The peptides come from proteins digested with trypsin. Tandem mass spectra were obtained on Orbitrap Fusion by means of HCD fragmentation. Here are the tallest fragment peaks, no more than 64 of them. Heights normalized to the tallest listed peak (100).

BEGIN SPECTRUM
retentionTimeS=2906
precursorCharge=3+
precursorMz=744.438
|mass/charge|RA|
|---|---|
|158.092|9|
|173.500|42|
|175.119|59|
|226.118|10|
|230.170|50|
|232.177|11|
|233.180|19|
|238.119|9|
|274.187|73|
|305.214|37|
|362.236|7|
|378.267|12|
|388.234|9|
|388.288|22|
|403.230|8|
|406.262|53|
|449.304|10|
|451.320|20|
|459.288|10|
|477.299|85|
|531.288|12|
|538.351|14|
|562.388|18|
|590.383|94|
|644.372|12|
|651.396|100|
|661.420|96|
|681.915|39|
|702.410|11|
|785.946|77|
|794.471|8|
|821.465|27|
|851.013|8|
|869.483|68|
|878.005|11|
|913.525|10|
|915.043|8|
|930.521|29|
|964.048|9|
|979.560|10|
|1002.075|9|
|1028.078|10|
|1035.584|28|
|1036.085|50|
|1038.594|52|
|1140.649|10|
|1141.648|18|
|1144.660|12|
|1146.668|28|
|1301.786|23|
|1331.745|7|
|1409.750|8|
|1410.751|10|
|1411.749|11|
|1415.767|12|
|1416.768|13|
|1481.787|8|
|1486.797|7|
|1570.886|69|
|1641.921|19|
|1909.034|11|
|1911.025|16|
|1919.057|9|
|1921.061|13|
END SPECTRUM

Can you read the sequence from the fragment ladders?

Converting the precursor at m/z 744.438 (3+) to neutral mass gives 2230.292 Da.

Start at 19.018 (water plus a proton) and follow the y series from the C-terminus:
y1 175.119: +156.101 = R
y2 274.187: +99.068 = V
y3 403.230: +129.043 = E
y4 531.288: +128.058 = Q
y5 644.372: +113.084 = L/I
y7 869.483: +225.111 = a mass that would fit P + Q
y8 1301.786: +432.303 = K(+304.21)
y ion 1570.886: +269.100 = an open gap
y ion 1641.921: +71.035 = A
Interval from the last y ion to the full peptide (MH+): 589.38 = an open gap

The b ions, taken from the N-terminus, build up from a proton (1.007):
b1 406.262: +405.255 = T with the terminal +304.21
b2 477.299: +71.037 = A
b3 590.383: +113.084 = L/I
b4 661.420: +71.037 = A
b ion 930.521: +269.101 = an open gap

What the steps support is (+304.21)-TALA[269.101 Da]K(+304.21)[225.111 Da]LQEVR; they leave the rest open. L = Leu or Ile.

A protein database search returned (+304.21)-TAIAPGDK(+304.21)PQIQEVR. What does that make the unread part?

269.101 = PGD (calculated 269.101)
225.111 = PQ (calculated 225.111)
Peptide mass: 2230.293 Da (calculated).

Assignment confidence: very strong
Labelled peaks: 158.092 y1-NH3, 175.119 y1, 226.118 int. PQ, 274.187 y2, 305.214 tag ion, 378.267 a1, 403.230 y3, 406.262 b1, 449.304 a2, 459.288 b2-H2O, 477.299 b2, 531.288 y4, 562.388 a3, 590.383 b3, 644.372 y5, 651.396 y8^2, 661.420 b4, 681.915 b8^2, 702.410 int. PGDK(+304.21), 785.946 y11^2, 794.471 b10^2, 821.465 y12^2, 851.013 b11^2, 869.483 y7, 878.005 y13^2, 913.525 y14^2, 915.043 b12^2, 930.521 b7, 979.560 b13^2, 1301.786 y8, 1570.886 y11, 1641.921 y12